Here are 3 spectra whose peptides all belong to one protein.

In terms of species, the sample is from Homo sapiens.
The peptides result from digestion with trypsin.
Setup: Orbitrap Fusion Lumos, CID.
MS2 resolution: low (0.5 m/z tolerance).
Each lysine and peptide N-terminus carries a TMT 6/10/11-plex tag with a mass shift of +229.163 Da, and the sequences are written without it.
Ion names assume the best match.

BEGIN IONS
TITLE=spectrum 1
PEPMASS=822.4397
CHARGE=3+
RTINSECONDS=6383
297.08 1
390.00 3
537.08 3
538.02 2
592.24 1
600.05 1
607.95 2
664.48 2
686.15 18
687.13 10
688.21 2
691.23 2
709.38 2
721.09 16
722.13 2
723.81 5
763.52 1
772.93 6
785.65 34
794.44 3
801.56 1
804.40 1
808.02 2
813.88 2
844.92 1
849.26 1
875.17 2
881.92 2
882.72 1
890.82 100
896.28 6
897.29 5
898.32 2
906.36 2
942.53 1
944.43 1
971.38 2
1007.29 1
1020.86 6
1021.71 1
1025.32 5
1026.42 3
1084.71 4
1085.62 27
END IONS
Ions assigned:
- y5, 686.15
- y7, 896.28
- y8, 1025.32
- b6, 1085.62
- b7^2, 607.95
- b9^2, 721.09
- b10^2, 785.65
- b12^2, 890.82
- b14^2, 1020.86
- y5 isotope, 687.13
- y8 isotope, 1026.42
Possible identities:
1. TNGKEPELLEPIPYEFM, probability 99%

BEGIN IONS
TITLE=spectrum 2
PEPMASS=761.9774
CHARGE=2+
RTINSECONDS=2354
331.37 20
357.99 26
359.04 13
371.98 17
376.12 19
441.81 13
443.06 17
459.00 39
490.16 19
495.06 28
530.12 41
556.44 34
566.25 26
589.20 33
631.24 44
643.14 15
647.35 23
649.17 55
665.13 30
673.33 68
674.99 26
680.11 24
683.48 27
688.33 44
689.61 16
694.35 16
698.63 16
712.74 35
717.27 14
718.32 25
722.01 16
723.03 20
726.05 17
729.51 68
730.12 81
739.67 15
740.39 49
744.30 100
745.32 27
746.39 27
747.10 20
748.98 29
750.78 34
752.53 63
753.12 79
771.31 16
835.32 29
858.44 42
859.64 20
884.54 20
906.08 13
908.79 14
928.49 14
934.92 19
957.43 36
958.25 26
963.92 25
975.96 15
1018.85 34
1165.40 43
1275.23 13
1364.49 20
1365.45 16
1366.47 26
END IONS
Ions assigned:
- y1, 376.12
- y2, 490.16
- y3, 589.20
- y4, 688.33
- y6, 858.44
- y7, 957.43
- y9, 1165.40
- b1, 357.99
- b2, 495.06
- b3, 566.25
- b4, 665.13
- b6, 835.32
- parent-18^2, 753.12
- y6 isotope, 859.64
- y7 isotope, 958.25
Possible identities:
1. QHAVGIVVNK, probability 99%

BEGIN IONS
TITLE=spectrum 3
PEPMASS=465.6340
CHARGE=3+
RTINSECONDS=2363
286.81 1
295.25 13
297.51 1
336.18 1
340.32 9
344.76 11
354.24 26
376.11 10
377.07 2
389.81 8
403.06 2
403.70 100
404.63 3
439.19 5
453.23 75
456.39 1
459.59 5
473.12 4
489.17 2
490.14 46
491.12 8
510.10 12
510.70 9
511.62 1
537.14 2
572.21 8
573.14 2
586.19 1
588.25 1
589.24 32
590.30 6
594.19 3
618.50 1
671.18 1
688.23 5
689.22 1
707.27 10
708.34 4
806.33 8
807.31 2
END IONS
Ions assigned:
- y1, 376.11
- y2, 490.14
- y3, 589.24
- y3^2, 295.25
- y4, 688.23
- y4^2, 344.76
- b4, 594.19
- b5, 707.27
- b5^2, 354.24
- b6, 806.33
- b6^2, 403.70
- b7^2, 453.23
- b8^2, 510.10
- y2-17, 473.12
- y3-17, 572.21
- parent-18^3, 459.59
- y1 isotope, 377.07
- y2 isotope, 491.12
- y3-17 isotope, 573.14
- y3 isotope, 590.30
- y4 isotope, 689.22
- b5 isotope, 708.34
- b6 isotope, 807.31
Possible identities:
1. HAVGIVVNK, probability 99%

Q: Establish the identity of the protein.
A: Large ribosomal subunit protein eL21 (RPL21, P46778).

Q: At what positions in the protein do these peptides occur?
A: QHAVGIVVNK (69-78), HAVGIVVNK (70-78), TNGKEPELLEPIPYEFM (143-159).

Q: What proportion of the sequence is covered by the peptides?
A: 17% of the sequence (27 out of 160 residues).